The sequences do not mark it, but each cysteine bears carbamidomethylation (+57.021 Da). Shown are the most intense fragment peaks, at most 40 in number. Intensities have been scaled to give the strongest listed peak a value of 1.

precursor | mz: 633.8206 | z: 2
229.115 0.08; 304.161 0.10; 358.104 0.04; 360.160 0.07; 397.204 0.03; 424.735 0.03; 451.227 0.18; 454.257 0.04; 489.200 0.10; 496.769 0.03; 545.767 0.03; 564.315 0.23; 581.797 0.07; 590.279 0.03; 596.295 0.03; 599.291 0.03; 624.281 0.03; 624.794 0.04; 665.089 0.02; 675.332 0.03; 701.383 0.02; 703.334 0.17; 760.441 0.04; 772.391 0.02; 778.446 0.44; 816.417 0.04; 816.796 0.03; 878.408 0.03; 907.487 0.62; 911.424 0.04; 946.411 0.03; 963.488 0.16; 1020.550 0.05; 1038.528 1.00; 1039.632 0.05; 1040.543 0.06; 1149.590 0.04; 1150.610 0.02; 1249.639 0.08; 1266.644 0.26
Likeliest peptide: DIMEK[hydroxyisobutyryl]LFER, strong
Elemental formula: C56H91N13O18S; Explained intensity: 79%; Cleavages seen: 6 of 8; Protein match: Protein kinase C delta type (Prkcd, P28867); Protein positions: 575-583; Protein's organism: Mus musculus; Precursor neutral mass: 1265.627 Da; Order not fixed by the main ion series: D1-I2, E8-R9
Marked peaks: 229.115 b2 | 304.161 y2 | 360.160 b3 | 451.227 y3 | 489.200 b4 | 564.315 y4 | 703.334 b5 | 760.441 y5-H2O | 778.446 y5 | 816.417 b6 | 907.487 y6 | 963.488 b7 | 1038.528 y7 | 1266.644 precursor

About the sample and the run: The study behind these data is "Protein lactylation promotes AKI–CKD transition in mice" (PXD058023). Biological source: Mus musculus. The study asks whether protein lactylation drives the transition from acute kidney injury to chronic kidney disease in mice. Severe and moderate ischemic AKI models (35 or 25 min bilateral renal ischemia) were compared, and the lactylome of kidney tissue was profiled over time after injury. Recorded for this sample: material: kidney. Protease: trypsin. Note that the instrument was timsTOF Pro. Peaks come from MaxQuant's processed lists, in which most multiply charged fragments are given as 1+.